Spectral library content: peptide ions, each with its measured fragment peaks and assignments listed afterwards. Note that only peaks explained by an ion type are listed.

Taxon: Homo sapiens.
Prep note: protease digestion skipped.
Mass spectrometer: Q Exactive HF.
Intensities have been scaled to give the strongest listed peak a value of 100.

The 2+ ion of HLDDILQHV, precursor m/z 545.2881
(84.045, 5%) immonium Q-NH3
(86.097, 35%) immonium L/I
(101.071, 9%) immonium Q
(110.071, 100%) immonium H
(223.155, 17%) a2
(237.132, 4%) y2-H2O
(251.149, 17%) b2
(255.145, 24%) y2
(344.143, 6%) internal LDD
(366.176, 10%) b3
(383.202, 4%) y3
(481.203, 6%) b4
(566.288, 5%) a5
(594.286, 8%) b5
(707.367, 5%) b6
(835.424, 7%) b7
Estimated confidence: 99%